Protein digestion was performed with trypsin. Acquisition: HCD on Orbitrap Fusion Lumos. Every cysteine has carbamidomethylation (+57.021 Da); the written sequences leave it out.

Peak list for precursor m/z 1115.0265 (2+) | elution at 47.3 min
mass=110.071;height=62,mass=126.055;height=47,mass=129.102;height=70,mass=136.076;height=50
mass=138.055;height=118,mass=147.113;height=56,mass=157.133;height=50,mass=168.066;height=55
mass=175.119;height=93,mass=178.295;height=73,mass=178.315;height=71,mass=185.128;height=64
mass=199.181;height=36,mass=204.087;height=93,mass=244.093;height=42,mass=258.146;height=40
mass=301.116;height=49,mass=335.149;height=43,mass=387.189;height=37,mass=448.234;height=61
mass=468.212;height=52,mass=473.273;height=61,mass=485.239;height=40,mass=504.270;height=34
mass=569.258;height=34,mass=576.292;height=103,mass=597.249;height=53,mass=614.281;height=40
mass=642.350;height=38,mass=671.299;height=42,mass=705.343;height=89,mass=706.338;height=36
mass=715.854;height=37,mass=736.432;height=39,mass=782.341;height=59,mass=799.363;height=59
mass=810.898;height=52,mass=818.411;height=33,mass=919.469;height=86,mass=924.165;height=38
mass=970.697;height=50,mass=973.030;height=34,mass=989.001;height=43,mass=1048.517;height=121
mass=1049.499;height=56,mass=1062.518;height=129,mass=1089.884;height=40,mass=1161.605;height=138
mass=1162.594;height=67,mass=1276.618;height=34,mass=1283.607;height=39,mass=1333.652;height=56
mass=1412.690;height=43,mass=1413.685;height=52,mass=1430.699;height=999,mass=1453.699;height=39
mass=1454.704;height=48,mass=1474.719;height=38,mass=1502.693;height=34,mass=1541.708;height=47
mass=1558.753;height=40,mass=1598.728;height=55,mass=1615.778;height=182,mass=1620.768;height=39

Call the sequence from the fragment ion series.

Charge 2+ and m/z 1115.0265 put the neutral mass of the precursor at 2228.038 Da.

y ladder (C-terminus first), start = water + proton (19.018):
y1 175.119: +156.101 = R
y2 335.149: +160.030 = C(+57.02)
y3 448.234: +113.085 = L/I
y4 576.292: +128.058 = Q
y5 705.343: +129.051 = E
y6 818.411: +113.068 = L/I
y7 919.469: +101.058 = T
y8 1048.517: +129.048 = E
y9 1161.605: +113.088 = L/I
y10 1276.618: +115.013 = D
y11 1333.652: +57.034 = G
y12 1430.699: +97.047 = P
y13 1558.753: +128.054 = Q
y14 1615.778: +57.025 = G
The gap from the last y ion to the whole peptide (MH+) is 613.27, which corresponds to a gap, left open

From a start of one proton (1.007), the b ions read from the N-terminal end:
b2 185.128: +184.121 = a mass that would fit A + L/I
b 485.239: +300.111 = a mass that would fit H + Y, or N + W
b 614.281: +129.042 = E
b 671.299: +57.018 = G
b 799.363: +128.064 = Q

So far the sequence reads <gap 184.121><gap 300.111>EGQPGDLETLEQLCR, with masses in place of the unread parts. L = Leu or Ile.

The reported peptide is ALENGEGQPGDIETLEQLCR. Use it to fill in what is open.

184.121 Da is AL, whose residues add up to 184.121.
300.111 Da is ENG, whose residues add up to 300.107.
Its calculated mass is 2228.038 Da, and the precursor gives 2228.038.

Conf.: 99%
Annotation: a2 (157.133), y1 (175.119), b2 (185.128), int(EN) (244.093), int(ENG) (301.116), y2 (335.149), y3 (448.234), b5-NH3 (468.212), b5 (485.239), y4 (576.292), b6-NH3 (597.249), b6 (614.281), b7 (671.299), y5 (705.343), y12++ (715.854), b8-NH3 (782.341), b8 (799.363), y6 (818.411), y7 (919.469), y8 (1048.517), y9 (1161.605), y10 (1276.618), y11 (1333.652), y12-H2O (1412.690), y12-NH3 (1413.685), y12 (1430.699), y13-NH3 (1541.708), y13 (1558.753), y14-NH3 (1598.728), y14 (1615.778)